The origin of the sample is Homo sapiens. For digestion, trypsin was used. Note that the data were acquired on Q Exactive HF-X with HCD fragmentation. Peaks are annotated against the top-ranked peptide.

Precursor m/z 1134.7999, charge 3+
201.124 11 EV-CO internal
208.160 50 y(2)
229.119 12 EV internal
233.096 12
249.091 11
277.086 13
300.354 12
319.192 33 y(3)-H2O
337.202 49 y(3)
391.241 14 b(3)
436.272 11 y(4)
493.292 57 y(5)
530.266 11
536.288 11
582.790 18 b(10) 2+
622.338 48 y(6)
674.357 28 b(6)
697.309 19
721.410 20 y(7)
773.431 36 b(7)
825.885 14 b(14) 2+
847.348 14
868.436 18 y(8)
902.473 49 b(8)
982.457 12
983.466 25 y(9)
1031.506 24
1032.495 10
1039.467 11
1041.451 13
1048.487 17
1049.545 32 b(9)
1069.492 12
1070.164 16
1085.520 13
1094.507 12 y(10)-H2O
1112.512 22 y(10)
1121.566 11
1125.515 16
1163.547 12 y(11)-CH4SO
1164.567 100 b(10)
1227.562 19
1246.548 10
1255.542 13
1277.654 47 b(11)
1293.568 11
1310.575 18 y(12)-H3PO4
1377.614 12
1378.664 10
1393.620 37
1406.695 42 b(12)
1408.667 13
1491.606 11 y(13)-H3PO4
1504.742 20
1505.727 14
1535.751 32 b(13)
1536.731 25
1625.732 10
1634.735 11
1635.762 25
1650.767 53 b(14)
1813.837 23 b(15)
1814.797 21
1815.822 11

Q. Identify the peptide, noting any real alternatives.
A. VR(+6)EPGEVEFDIEEDYT(ph)T(ph)DEDM(ox)VEGVEGK(+4)
Match confidence: strong, 90%
Alternatives: VR(+6)EPGEVEFDIEEDY(ph)TT(ph)DEDM(ox)VEGVEGK(+4) [very weak, 5%]

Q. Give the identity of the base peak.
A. That peak, m/z 1164.567, is b(10): the first 10 residues (VREPGEVEFD), charge 1+.

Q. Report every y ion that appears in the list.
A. y2, y3, y4, y5, y6, y7, y8, y9 and y10.

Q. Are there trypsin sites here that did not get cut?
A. No site was missed.